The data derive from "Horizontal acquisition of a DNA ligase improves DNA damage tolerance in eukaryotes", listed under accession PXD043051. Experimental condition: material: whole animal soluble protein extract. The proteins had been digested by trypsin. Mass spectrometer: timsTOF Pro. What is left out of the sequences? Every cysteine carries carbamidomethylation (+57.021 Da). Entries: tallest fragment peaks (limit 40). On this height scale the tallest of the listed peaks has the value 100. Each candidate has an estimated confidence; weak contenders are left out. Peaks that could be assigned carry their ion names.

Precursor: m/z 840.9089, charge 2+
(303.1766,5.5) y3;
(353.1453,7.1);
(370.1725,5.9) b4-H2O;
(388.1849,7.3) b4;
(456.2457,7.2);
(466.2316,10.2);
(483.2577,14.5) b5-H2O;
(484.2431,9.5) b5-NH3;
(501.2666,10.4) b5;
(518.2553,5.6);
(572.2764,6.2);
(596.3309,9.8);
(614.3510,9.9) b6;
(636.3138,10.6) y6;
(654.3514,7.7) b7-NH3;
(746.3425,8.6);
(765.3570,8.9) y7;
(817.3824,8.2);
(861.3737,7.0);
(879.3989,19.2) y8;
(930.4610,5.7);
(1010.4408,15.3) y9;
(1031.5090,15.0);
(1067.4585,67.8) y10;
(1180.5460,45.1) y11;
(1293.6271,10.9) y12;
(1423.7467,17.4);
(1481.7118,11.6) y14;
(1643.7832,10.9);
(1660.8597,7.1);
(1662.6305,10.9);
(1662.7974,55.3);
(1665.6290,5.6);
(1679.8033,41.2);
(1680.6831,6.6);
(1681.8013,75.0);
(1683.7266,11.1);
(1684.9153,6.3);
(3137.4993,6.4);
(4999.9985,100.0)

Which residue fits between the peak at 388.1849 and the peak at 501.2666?
The separation is 113.0817, consistent with leucine or isoleucine (L/I) at residue mass 113.0841.

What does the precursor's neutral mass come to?
1679.803 Da [(m/z − 1.00728) × 2].

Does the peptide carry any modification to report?
No modifications to list.

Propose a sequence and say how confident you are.
QASTILGMNETMTGAR (confident, 99%)